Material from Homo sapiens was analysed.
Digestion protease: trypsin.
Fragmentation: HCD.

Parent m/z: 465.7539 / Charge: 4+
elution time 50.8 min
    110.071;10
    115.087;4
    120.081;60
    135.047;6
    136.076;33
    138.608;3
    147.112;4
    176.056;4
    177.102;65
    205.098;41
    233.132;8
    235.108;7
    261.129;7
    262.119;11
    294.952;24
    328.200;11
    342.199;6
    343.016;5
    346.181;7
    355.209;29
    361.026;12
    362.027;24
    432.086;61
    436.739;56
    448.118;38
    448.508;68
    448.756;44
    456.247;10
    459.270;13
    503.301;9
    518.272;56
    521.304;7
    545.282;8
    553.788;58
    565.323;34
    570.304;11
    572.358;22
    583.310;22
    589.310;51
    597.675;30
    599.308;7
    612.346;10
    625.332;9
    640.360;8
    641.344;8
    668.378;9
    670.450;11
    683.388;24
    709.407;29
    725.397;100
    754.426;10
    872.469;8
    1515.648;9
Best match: LLHFTAAAYYHLNAVR (confidence 99%)
PTMs: none; Elemental formula: C88H130N24O21; Calculated monoisotopic mass: 1858.9842 Da; Precursor mass error: +1.2 ppm; Share of listed intensity explained: 41%; Backbone bonds with an ion: 9 of 15; Measured neutral mass: 1858.986 Da; Order taken from the database: H3-T5, N13-R16
Fragment assignments:
    110.071;10 immonium H
    115.087;4 ?
    120.081;60 immonium F
    135.047;6 ?
    136.076;33 immonium Y
    138.608;3 ?
    147.112;4 ?
    176.056;4 ?
    177.102;65 ?
    205.098;41 ?
    233.132;8 ?
    235.108;7 int(AY)
    261.129;7 ?
    262.119;11 ?
    294.952;24 ?
    328.200;11 y3-NH3
    342.199;6 b6^2
    343.016;5 ?
    346.181;7 ?
    355.209;29 y6^2
    361.026;12 ?
    362.027;24 ?
    432.086;61 ?
    436.739;56 y7^2
    448.118;38 ?
    448.508;68 ?
    448.756;44 ?
    456.247;10 ?
    459.270;13 y4
    503.301;9 ?
    518.272;56 y8^2
    521.304;7 ?
    545.282;8 y14^3
    553.788;58 y9^2
    565.323;34 ?
    570.304;11 ?
    572.358;22 y5
    583.310;22 ?
    589.310;51 y10^2
    597.675;30 ?
    599.308;7 ?
    612.346;10 b5
    625.332;9 ?
    640.360;8 ?
    641.344;8 ?
    668.378;9 ?
    670.450;11 ?
    683.388;24 b6
    709.407;29 y6
    725.397;100 ?
    754.426;10 b7
    872.469;8 y7
    1515.648;9 ?